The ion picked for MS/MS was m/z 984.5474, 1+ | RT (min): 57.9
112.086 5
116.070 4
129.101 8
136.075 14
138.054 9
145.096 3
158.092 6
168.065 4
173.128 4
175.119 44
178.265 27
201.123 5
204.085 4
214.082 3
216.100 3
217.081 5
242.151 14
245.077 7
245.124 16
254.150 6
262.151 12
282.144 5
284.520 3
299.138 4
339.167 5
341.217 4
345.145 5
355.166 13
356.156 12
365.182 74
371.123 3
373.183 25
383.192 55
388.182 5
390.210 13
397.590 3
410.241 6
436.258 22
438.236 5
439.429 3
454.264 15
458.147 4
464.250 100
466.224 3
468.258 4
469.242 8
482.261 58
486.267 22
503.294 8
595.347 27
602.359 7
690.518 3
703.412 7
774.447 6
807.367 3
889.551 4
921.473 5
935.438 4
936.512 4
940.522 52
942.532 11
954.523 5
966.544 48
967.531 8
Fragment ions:
175.119 → y1
262.151 → y2
390.210 → y3
503.294 → y4
602.359 → y5
703.412 → y6
774.447 → y7
282.144 → b3
383.192 → b4
482.261 → b5
595.347 → b6
486.267 → y4-NH3
365.182 → b4-H2O
464.250 → b5-H2O
254.150 → a3
454.264 → a5
966.544 → parent-H2O
173.128 → internal TV-CO
201.123 → internal TV
216.100 → internal QS
242.151 → internal IQ
341.217 → internal VIQ
112.086 → imm R-NH3
Top candidate: (pyro)-QVATVIQSR - very strong
PTMs: cyclisation to pyroglutamate on the N-terminus
Molecular formula: C42H73N13O14
Theoretical neutral mass: 983.5400 Da
Precursor mass error: +0.1 ppm
Backbone bonds with an ion: 7 of 8
Source protein: Vacuolar protein sorting-associated protein 35 (VPS35, Q96QK1)
Species: Homo sapiens
Measured neutral mass: 983.540 Da

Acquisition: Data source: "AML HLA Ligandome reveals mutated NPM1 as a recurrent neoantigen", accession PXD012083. organism=Homo sapiens. Conditions of this sample: clinical group: acute myeloid leukemia; extract: HLA-bound peptides (immunoprecipitation). Proteolytic digestion was not part of the sample preparation. Which fragmentation method? HCD.